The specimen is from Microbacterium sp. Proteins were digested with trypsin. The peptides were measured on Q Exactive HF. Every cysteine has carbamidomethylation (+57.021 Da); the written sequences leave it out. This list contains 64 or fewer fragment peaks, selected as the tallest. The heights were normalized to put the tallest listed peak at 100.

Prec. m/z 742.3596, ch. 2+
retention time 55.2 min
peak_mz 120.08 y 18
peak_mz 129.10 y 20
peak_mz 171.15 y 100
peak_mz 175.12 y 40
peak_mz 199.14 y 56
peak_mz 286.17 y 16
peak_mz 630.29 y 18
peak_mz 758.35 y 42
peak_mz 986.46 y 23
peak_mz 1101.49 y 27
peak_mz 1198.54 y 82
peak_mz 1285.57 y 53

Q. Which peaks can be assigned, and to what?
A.
y1 +R	175.12
y4 +YYE	630.29
y5 +Q	758.35
y7 +DL	986.46
y8 +D	1101.49
y9 +P	1198.54
y10 +S	1285.57
b2 +VV	199.14
b3 +S	286.17
a2	171.15

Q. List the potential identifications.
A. VVSPDDLQYYER
Confidence: high, 99%

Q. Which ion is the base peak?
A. m/z 171.15 is identified as a2, representing the first 2 residues (VV), charge 1+, minus CO.